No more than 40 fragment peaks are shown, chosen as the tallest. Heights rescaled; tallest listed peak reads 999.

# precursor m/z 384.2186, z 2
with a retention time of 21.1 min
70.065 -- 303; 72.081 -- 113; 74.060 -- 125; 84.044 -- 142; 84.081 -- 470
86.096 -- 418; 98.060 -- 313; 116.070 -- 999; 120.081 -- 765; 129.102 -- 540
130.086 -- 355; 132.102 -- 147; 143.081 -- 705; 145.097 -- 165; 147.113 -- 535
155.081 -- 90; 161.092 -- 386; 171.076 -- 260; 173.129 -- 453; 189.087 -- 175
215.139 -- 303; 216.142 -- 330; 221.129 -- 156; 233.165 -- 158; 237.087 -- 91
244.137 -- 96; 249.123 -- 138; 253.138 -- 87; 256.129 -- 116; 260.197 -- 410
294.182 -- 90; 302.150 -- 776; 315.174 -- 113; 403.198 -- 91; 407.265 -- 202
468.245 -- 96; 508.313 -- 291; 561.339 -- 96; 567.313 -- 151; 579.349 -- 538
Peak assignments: 74.060 is imm T, 84.081 is imm K-NH3, 86.096 is imm L/I, 120.081 is imm F, 129.102 is y1-H2O, 130.086 is y1-NH3, 147.113 is y1, 161.092 is a2, 171.076 is b2-H2O, 189.087 is b2, 260.197 is y2, 407.265 is y3, 508.313 is y4, 561.339 is y5-H2O, 579.349 is y5
Call: STATFIK
P(correct): 99%
Next best: -
Mods: none
Molecular formula: C35H58N8O11
Theoretical neutral mass: 766.4225 Da
Explained intensity: 47%
Backbone bonds with an ion: 5 of 6
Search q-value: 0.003
Precursor neutral mass: 766.423 Da
Stretches of unproven order: S1-T2

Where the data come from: The biological material was derived from Lathyrus oleraceus. Recorded for this sample: material: chloroplast membrane fraction; extract: sucrose gradient membrane fraction, in-gel tryptic digest. The digesting enzyme was trypsin. Source instrument: Orbitrap Eclipse.